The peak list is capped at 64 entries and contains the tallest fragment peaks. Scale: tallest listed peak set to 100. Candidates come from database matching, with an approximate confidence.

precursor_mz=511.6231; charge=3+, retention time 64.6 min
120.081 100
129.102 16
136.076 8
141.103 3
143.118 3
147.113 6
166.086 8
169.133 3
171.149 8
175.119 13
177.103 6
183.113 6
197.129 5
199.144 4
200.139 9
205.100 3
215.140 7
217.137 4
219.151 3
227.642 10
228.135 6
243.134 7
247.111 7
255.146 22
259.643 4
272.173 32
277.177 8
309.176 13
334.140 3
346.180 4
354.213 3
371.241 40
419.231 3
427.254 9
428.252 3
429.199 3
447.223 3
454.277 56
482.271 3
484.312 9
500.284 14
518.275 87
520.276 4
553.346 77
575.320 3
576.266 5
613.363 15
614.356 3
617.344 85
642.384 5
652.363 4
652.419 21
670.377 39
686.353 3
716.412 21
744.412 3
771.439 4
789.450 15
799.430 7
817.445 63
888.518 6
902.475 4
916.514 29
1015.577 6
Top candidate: KLELEGFVVM(+15.99)VPR
Match probability: 99%
Modified residues: oxidation on M10
Chemical formula: C70H117N17O19S
Monoisotopic mass: 1531.8432 Da
Mass error: +2.8 ppm
Backbone bonds with an ion: 8 of 12
Source protein: FCD domain-containing protein (GQ588_01130, A0A857DFT6)
Position in protein: 61-73
Neutral mass: 1531.847 Da
Assignments:
| m/z | ion |
|---|---|
| 175.119 | y1 |
| 272.173 | y2 |
| 371.241 | y3 |
| 518.275 | y4 |
| 259.643 | y4²⁺ |
| 617.344 | y5 |
| 309.176 | y5²⁺ |
| 716.412 | y6 |
| 484.312 | b4 |
| 670.377 | b6 |
| 817.445 | b7 |
| 916.514 | b8 |
| 1015.577 | b9 |
| 255.146 | y2-NH3 |
| 354.213 | y3-NH3 |
| 454.277 | y4-CH4SO |
| 227.642 | y4-CH4SO²⁺ |
| 553.346 | y5-CH4SO |
| 277.177 | y5-CH4SO²⁺ |
| 652.363 | b6-H2O |
| 799.430 | b7-H2O |
| 642.384 | a6 |
| 789.450 | a7 |
| 888.518 | a8 |
| 169.133 | VP-CO internal |
| 171.149 | VV-CO internal |
| 197.129 | VP internal |
| 199.144 | VV internal |
| 215.140 | LE-CO internal |
| 243.134 | LE internal |
| 247.111 | VM(+15.99) internal |
| 334.140 | EGF internal |
| 346.180 | VVM(+15.99) internal |
| 429.199 | ELEG internal |
| 447.223 | LEGF internal |
| 120.081 | immonium F |
Probably co-isolated: INYQIGTMIEVPR [z=3] - b2 228.135, y4 500.284, y5 613.363, y6 744.412, y8 902.475

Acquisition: The sample analysed here came from Dehalobacter restrictus. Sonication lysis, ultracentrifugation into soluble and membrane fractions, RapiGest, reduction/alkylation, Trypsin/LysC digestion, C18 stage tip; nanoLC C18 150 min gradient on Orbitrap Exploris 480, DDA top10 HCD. Protease for the digest: trypsin. Tandem mass spectra were obtained on Orbitrap Exploris 480 by means of HCD fragmentation.